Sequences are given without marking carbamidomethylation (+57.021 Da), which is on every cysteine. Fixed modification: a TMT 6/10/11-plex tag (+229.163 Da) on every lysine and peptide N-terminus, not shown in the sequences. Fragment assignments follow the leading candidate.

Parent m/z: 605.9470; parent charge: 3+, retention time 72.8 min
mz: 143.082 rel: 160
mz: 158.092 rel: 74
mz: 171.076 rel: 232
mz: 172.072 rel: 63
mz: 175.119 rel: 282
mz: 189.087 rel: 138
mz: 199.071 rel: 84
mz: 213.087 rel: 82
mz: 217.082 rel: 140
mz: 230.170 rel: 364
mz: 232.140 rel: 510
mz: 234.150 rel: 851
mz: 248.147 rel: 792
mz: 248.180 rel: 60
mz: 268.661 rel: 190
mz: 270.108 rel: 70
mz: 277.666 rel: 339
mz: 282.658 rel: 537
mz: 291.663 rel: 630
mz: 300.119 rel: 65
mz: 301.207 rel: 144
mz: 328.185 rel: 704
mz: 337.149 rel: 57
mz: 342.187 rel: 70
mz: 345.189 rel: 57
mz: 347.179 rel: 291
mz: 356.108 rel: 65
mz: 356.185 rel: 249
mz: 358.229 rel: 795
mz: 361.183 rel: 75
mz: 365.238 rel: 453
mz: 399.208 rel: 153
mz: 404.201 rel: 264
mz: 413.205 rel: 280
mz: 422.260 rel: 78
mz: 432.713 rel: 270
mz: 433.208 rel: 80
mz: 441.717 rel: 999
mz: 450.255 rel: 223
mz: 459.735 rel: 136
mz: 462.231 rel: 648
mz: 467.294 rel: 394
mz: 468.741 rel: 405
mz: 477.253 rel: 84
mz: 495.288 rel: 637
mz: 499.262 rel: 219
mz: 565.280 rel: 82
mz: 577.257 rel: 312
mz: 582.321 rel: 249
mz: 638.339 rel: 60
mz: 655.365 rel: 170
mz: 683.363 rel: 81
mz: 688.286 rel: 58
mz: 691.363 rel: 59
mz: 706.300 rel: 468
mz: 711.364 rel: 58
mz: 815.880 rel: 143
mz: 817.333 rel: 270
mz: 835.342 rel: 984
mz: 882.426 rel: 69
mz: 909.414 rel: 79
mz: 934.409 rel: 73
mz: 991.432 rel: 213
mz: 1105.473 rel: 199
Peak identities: {"y1 +R": 175.119, "y2 +G": 232.140, "y3 +E": 361.183, "y4 +T": 462.231, "y5 +D": 577.257, "y6 +E": 706.300, "y7 +E": 835.342, "y8 +V": 934.409, "y9 +G": 991.432, "y10 +N": 1105.473, "b1 +A": 301.207, "b2 +G": 358.229, "b3 +H": 495.288, "b3++": 248.147, "b4 +S": 582.321, "b4++": 291.663, "b5 +E": 711.364, "b5++": 356.185, "b6++ +N": 413.205, "b7 +G": 882.426, "b7++": 441.717, "y1-NH3": 158.092, "y6-H2O": 688.286, "y7-H2O": 817.333, "b4-H2O++": 282.658, "b5-H2O++": 347.179, "b6-H2O++": 404.201, "b7-H2O++": 432.713, "b7-NH3++": 433.208, "a3": 467.294, "a5": 683.363, "internal NG": 172.072, "internal SE-CO": 189.087, "internal SE-H2O": 199.071, "internal SE": 217.082, "cleaved tag": 230.170}
Possible peptides:
1) AGHSENGVEEDTEGR [99%]
Modifications: only the fixed ones
Monoisotopic mass: 1814.8234 Da
Backbone bonds with an ion: 14 of 14
Measured neutral mass: 1814.819 Da
Stretches of unproven order: none

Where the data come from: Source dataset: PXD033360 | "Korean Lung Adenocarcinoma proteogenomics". Species sampled: Homo sapiens. Digested with trypsin. MS2 spectra: HCD, acquired on Q Exactive.